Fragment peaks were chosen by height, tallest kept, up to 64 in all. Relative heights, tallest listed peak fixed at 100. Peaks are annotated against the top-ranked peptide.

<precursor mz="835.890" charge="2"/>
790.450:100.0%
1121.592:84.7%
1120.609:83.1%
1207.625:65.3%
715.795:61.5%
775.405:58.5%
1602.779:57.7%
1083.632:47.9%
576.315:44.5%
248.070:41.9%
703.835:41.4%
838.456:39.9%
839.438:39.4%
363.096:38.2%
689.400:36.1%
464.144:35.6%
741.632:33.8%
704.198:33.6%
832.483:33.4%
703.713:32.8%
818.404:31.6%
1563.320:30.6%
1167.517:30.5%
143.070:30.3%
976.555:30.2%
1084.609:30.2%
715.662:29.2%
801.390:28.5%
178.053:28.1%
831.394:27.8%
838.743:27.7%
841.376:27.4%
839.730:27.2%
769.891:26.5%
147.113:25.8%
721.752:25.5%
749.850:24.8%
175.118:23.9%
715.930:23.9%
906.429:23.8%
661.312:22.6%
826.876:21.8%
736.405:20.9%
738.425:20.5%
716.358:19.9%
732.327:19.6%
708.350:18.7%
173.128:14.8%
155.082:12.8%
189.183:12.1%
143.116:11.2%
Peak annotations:
147.113,y1 +K
576.315,y5
689.400,y6 +L
790.450,y7 +T
976.555,y9 +SV
1120.609,y11 +GS
1207.625,y12 +S
248.070,b2 +C(+57.02)S
363.096,b3 +D
464.144,b4 +T
703.835,y14-NH3++
826.876,precursor-H2O++
Call: C(+57.02)SDTSGSSVTLGC(+57.02)LVK
Confidence: high
Mods: carbamidomethylation on C1 and carbamidomethylation on C13
Chemical formula: C66H115N19O27S2
Theoretical neutral mass: 1669.7651 Da
From protein: Ig gamma-3 chain C region (P03987)
Protein positions: 14-29
Precursor neutral mass: 1669.765 Da
Termini: one end was not made by the enzyme

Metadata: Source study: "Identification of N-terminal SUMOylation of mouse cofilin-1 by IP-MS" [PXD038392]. Species sampled: Mus musculus. Neuro-2a cells transfected (His-SUMO1 E95R or Myc-Naa60), denaturing lysis, anti-CFL1 immunoprecipitation, TFA elution, trypsin digestion; nano C18 60 min gradient on Q Exactive HF, DDA HCD, PEAKS search with QTGG remnant. The sample: strain: Neuro-2a; material: cells; time: 24 h post transfection; medium: DMEM high glucose with 10% FBS; extract: anti-cofilin-1 immunoprecipitate, trypsin digest. The digesting enzyme was trypsin. Instrument for these spectra: Q Exactive HF.